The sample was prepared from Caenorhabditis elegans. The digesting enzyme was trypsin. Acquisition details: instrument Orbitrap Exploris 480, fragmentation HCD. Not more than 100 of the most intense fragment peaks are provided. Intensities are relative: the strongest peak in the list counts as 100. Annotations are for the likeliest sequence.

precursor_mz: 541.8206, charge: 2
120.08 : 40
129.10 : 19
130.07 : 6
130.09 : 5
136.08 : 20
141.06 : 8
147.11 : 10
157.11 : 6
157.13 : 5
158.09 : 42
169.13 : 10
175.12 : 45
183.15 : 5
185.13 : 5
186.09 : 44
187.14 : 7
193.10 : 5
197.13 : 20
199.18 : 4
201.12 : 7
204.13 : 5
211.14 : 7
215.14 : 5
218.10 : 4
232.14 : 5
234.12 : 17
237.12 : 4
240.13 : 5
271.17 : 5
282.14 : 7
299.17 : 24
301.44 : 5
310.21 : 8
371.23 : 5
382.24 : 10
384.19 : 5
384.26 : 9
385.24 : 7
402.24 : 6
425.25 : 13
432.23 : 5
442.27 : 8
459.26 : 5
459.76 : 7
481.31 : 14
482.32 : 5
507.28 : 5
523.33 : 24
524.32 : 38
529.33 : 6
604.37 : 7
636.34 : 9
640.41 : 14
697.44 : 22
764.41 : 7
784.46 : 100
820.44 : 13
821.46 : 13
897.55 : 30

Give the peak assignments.
175.12 is y1+, 640.41 is y6+, 697.44 is y7+, 784.46 is y8+, 897.55 is y9+, 186.09 is b2+, 299.17 is b3+, 157.11 is y1-H2O+, 384.26 is y3-NH3+, 282.14 is b3-NH3+, 158.09 is a2+, 271.17 is a3+, 157.13 is internal AI-CO, 185.13 is internal AI, 201.12 is internal IS

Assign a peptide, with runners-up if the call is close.
NAISGPAAILR
P(correct): 99%

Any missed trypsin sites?
None.

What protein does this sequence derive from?
PEST proteolytic signal-containing nuclear protein (CELE_Y69A2AR.28, Q95XH0), residues 84 to 94.

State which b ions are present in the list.
b2 and b3.

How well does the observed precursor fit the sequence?
The m/z should be 541.8195 in theory, so the error is +2.1 ppm.